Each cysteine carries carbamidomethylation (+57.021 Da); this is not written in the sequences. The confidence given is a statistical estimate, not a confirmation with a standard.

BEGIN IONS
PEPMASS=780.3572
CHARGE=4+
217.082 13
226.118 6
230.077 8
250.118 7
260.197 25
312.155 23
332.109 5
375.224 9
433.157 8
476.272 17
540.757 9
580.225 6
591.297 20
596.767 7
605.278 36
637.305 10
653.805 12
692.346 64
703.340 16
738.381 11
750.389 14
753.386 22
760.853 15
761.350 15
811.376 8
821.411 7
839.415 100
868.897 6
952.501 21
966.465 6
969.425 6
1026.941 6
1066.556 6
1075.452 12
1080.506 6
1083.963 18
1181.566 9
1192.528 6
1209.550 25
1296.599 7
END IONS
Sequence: NKEQHLSENEPVDTNSDN[Deamidated]NLFTDTDLK (90%) / NKEQHLSENEPVDTNSDNN[Deamidated]LFTDTDLK (5%)
Calculated monoisotopic mass: 3117.4011 Da
Bond coverage: 19 of 26
Measured neutral mass: 3117.400 Da
Peaks accounted for (best match):
217.082 internal SE
226.118 b2-NH3
230.077 internal N[Deamidated]N
260.197 y2
312.155 internal PVD
332.109 internal DTD
375.224 y3
433.157 internal TDTD
476.272 y4
540.757 b9++
591.297 y5
596.767 b10-NH3++
605.278 b10++
637.305 b5
653.805 b11++
692.346 y6
703.340 b12++
750.389 b6
760.853 b13++
761.350 b13++ isotope
811.376 b14++
821.411 y7-H2O
839.415 y7
952.501 y8
966.465 b8
969.425 b17++
1026.941 b18++
1075.452 b19-NH3++
1080.506 b9
1083.963 b19++
1181.566 y10
1192.528 b10-NH3
1209.550 b10
1296.599 y11

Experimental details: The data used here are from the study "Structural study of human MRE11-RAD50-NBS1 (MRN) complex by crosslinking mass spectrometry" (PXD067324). Sample species: Homo sapiens. Experimental condition: material: purified recombinant MRN complex with ATM and DNA; strain: Expi293F (expression host); treatment: BS3 crosslinking with 80 bp dsDNA, ATP and ATM; extract: in-gel trypsin digest. Enzyme: trypsin. Data acquired on Orbitrap Exploris 480. Fragments with a clear isotope pattern were recalculated as singly charged ions.